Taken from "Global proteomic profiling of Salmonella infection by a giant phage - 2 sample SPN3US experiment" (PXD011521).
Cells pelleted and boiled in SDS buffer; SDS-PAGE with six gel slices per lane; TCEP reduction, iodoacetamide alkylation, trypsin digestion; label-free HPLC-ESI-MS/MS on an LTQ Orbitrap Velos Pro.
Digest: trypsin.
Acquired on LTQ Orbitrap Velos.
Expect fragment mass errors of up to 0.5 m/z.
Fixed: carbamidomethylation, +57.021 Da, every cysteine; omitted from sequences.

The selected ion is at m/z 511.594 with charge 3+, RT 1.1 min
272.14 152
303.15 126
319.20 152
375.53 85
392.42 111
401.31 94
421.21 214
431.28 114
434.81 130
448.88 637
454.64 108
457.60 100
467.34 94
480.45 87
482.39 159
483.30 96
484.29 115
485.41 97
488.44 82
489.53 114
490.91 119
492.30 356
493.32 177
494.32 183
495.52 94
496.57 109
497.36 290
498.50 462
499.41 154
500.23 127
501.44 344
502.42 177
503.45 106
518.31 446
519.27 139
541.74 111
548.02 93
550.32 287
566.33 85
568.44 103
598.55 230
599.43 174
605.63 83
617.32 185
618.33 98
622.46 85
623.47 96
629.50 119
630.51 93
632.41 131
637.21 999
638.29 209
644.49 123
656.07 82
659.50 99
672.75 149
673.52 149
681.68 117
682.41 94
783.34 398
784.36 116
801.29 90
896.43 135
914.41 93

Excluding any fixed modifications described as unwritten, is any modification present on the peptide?
Nope.

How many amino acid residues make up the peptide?
It has 14 residues.

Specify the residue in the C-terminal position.
R (arginine).

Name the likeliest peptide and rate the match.
GIVQVSQAISEMDR
Match probability: 0.99

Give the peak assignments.
637.21 y5, 448.88 b9^2, 783.34 b8, 492.30 b10^2, 497.36 b5, 550.32 y4, 421.21 y3, 638.29 y5 isotope, 896.43 b9, 632.41 y11^2, 784.36 b8 isotope, 392.42 b8^2, 568.44 y10^2, 622.46 b12^2, 566.33 b6-H2O

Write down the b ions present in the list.
b5, b8, b9, b10 and b12.